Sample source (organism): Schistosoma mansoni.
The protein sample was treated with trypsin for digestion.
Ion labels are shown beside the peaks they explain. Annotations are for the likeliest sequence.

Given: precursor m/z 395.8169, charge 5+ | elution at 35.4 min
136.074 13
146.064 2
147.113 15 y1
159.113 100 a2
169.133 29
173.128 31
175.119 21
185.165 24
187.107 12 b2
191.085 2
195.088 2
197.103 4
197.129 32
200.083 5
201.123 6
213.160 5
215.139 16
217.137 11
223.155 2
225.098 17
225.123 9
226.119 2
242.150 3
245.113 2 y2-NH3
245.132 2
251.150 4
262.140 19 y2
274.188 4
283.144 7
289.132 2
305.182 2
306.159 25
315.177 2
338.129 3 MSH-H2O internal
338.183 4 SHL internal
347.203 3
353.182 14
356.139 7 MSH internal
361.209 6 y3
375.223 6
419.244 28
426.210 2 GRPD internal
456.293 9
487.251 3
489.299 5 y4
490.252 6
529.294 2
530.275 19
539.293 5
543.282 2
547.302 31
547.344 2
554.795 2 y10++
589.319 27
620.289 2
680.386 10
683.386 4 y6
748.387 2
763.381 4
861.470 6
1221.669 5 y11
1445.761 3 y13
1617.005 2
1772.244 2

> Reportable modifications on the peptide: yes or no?
Modifications to report: none.

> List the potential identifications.
SVVLMSHLGRPDGHKVDK
Estimated probability: 99%
Other candidates: none in contention

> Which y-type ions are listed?
y1, y2, y3, y4, y6, y10, y11 and y13.

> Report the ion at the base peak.
m/z 159.113 is identified as a2, representing the first 2 residues (SV), charge 1+, minus CO.